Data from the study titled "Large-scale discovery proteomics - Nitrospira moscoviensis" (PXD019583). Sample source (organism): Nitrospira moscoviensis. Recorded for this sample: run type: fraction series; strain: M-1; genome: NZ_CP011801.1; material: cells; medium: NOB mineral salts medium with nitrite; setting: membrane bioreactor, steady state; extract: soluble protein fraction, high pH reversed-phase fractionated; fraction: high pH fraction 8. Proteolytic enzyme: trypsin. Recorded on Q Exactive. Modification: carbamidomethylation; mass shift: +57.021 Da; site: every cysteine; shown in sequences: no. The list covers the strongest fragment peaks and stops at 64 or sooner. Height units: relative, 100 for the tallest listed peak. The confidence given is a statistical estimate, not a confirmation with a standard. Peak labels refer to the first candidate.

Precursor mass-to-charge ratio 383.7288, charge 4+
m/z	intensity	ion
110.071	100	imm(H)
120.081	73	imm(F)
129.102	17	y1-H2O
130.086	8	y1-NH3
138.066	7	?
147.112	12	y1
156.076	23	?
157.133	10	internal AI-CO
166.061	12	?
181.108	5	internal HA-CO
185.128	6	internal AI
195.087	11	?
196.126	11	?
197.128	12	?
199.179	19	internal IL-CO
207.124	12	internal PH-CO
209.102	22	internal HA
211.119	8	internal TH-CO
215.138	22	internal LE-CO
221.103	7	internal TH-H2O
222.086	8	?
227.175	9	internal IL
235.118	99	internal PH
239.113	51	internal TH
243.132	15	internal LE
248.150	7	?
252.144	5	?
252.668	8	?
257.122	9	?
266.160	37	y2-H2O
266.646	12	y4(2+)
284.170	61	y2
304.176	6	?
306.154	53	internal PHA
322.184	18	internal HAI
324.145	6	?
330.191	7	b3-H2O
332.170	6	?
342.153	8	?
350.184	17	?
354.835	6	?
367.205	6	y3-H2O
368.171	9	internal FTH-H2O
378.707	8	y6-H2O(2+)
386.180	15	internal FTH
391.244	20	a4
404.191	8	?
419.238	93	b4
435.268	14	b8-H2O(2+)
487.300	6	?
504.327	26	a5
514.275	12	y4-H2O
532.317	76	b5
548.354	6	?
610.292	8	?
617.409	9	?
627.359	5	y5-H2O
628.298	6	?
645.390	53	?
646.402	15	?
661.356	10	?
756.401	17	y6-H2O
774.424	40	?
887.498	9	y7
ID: IPHAILLEIFTHK [confident, 99%]
Mass error: -4.0 ppm; Cleavages seen: 6 of 12; Taxon: Nitrospira moscoviensis; Neutral mass: 1530.886 Da